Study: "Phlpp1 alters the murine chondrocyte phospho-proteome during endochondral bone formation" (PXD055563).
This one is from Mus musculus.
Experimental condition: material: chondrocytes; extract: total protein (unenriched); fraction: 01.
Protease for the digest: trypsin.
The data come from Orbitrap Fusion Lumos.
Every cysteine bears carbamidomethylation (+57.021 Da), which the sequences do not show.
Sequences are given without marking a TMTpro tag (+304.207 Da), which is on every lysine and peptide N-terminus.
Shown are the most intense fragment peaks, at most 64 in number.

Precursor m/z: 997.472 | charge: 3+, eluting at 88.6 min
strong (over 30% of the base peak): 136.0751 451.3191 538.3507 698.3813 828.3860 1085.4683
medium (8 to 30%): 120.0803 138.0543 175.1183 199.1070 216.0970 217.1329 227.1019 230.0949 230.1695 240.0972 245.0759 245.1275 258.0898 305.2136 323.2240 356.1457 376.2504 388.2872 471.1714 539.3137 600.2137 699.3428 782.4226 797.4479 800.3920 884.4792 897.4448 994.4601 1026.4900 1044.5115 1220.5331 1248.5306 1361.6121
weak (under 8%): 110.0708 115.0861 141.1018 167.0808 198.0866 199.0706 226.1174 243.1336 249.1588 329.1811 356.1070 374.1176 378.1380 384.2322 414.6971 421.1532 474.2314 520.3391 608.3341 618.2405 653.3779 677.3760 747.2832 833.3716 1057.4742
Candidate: AYCEPCYINTLEQCSVCSK (very strong)
PTMs: only the fixed ones; Bond coverage: 13 of 18; Protein match: Lipoma-preferred partner homolog (Lpp, Q8BFW7); Residues: 464-482; Species: Mus musculus; Precursor neutral mass: 2989.394 Da; Residues the ladder does not order: P5-C6, N9-Q13
Fragment ions: 828.39 [b4], 538.35 [y2], 698.38 [y3], 451.32 [y1], 1085.47 [b6], 136.08 [immonium Y], 539.31 [b2], 305.21 [cleaved tag], 699.34 [b3], 1248.53 [b7], 227.10 [int. EP], 376.25 [b1], 258.09 [int. PC], 1361.61 [b8], 884.48 [y5], 1044.51 [y6], 800.39 [a4], 230.09 [int. PC-CO], 199.11 [int. EP-CO], 216.10 [int. NT], 1220.53 [a7], 797.45 [y4], 1057.47 [a6], 329.18 [int. INT], 198.09 [int. NT-H2O], 421.15 [int. PCY], 520.34 [y2-H2O], 243.13 [int. LE]